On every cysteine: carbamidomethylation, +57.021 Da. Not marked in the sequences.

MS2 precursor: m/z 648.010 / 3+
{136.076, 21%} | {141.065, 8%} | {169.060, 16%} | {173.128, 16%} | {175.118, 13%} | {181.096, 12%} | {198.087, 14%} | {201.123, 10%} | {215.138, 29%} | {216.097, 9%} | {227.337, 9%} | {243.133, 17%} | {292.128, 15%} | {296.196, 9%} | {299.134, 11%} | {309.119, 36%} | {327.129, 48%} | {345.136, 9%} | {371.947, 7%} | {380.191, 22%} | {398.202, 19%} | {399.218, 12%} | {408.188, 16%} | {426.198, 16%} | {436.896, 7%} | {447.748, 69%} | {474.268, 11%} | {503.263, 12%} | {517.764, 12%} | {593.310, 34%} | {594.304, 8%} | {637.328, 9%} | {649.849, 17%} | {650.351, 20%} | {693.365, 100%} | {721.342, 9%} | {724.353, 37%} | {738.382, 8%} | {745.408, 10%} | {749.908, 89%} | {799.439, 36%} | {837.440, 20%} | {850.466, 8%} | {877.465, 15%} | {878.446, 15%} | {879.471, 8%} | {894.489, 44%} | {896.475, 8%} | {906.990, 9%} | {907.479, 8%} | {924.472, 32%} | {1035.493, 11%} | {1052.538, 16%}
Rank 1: EGGTVLSIYQPPGNTRPR
ID confidence: confident
Modifications: none | Molecular formula: C84H136N26O27 | Theoretical neutral mass: 1941.0068 Da | Explained intensity: 61% | Cleavages seen: 9 of 17 | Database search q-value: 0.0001 | Source protein: Enoyl reductase (ER) domain-containing protein (ASPBRDRAFT_164088, A0A1L9U371) | Position in protein: 242-259
Identified fragments:
175.118 → y1
399.218 → y7(2+)
894.489 → y8
447.748 → y8(2+)
593.310 → y10(2+)
649.849 → y11(2+)
693.365 → y12(2+)
749.908 → y13(2+)
799.439 → y14(2+)
906.990 → y17(2+)
345.136 → b4
877.465 → y8-NH3
503.263 → y9-NH3(2+)
169.060 → b2-H2O
327.129 → b4-H2O
426.198 → b5-H2O
216.097 → a3
173.128 → internal-TV-CO
201.123 → internal-TV
292.128 → internal-YQ
380.191 → internal-QPPG
136.076 → immonium Y
650.351 → y11(2+)+i

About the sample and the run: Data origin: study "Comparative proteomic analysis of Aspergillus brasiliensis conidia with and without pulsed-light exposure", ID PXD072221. This sample is of Aspergillus brasiliensis CBS 101740 origin. Shotgun proteomics compared Aspergillus brasiliensis conidia exposed to a high-fluence pulsed-light treatment (xenon lamp) with untreated conidia, to assess molecular alterations such as oxidative damage. Four biological replicates per condition, label-free. Sample conditions: strain: CBS 101740; material: conidia; treatment: untreated control; dose: 0 J/cm2. Protease used: trypsin. Run on Q Exactive HF.